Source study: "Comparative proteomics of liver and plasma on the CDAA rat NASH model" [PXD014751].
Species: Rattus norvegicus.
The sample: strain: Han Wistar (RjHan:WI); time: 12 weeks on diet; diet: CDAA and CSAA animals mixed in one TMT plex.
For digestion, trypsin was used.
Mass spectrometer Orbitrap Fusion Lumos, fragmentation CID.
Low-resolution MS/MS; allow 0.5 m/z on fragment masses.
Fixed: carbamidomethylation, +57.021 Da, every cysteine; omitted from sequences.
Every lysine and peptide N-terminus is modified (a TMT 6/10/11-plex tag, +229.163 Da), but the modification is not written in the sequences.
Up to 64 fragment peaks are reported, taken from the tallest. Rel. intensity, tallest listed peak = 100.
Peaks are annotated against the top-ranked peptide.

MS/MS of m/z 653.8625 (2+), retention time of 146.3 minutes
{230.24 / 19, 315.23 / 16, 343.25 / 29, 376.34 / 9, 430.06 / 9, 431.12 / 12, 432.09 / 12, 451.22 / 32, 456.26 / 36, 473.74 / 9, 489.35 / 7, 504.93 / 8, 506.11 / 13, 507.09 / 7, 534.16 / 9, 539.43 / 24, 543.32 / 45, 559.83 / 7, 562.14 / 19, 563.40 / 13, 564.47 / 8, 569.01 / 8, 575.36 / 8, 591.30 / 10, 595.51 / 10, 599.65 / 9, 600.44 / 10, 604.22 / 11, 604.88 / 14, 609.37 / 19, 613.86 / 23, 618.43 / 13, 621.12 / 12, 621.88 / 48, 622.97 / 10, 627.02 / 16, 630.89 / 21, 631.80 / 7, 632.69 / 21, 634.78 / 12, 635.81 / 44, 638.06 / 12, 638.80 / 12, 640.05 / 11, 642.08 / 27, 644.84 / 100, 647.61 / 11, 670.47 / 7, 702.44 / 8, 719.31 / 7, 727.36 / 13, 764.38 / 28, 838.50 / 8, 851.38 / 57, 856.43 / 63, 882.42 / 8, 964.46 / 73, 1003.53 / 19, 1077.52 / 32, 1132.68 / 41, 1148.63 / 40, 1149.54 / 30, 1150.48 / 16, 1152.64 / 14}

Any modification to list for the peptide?
Modifications to report: none.

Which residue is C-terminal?
Arginine, R.

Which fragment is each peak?
315.23 -> a(1), 343.25 -> b(1), 451.22 -> y(3), 456.26 -> b(2), 543.32 -> b(3), 644.84 -> p-H2O^2, 727.36 -> b(5), 764.38 -> y(6), 838.50 -> b(6)-H2O, 851.38 -> y(7), 856.43 -> b(6), 964.46 -> y(8), 1003.53 -> b(7), 1132.68 -> b(8)

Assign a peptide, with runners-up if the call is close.
LISPSEFER - 99%

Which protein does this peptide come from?
Lethal(2) giant larvae protein homolog 1 (Llgl1, Q8K4K5), residues 925 to 933; the same sequence is also encoded elsewhere (other genes: 2).

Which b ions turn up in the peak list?
b1, b2, b3, b5, b6, b7 and b8.

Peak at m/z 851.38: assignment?
At m/z 851.38 the ion is y(7), which denotes the last 7 residues (SPSEFER), charge 1+.

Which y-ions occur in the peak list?
y3, y6, y7 and y8.